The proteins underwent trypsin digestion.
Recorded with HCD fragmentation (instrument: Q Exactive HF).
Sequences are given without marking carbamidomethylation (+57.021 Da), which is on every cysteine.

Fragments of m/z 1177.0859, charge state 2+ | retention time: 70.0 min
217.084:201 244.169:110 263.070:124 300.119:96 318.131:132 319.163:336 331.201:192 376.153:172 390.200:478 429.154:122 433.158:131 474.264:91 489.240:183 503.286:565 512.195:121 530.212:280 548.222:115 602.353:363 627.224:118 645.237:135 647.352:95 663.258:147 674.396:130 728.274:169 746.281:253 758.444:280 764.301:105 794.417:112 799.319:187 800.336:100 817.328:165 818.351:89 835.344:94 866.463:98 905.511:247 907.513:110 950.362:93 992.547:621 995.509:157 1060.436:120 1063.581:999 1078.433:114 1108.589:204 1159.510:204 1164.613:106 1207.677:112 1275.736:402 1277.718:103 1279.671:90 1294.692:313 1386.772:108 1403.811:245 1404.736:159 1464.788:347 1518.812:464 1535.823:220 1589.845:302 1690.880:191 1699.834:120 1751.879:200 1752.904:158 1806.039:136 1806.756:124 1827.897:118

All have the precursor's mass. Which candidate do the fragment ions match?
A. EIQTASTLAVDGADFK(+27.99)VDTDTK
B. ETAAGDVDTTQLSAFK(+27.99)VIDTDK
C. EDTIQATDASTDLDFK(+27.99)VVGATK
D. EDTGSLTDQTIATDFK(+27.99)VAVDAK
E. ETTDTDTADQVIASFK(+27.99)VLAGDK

Which one? E, ETTDTDTADQVIASFK(+27.99)VLAGDK. Number of matched b and y ions: 0 for A, 0 for B, 1 for C, 4 for D and 18 for E.

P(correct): 90%
Fragment ions:
217.084  internal TD
300.119  internal TTD-H2O
318.131  internal TTD
319.163  y3
390.200  y4
433.158  internal TDTD
503.286  y5
530.212  b5-H2O
548.222  b5
602.353  y6
645.237  b6-H2O
663.258  b6
746.281  b7-H2O
758.444  y7
764.301  b7
817.328  b8-H2O
835.344  b8
905.511  y8
950.362  b9
992.547  y9
1063.581  y10
1078.433  b10
1275.736  y12
1386.772  y13-NH3
1403.811  y13
1518.812  y14
1589.845  y15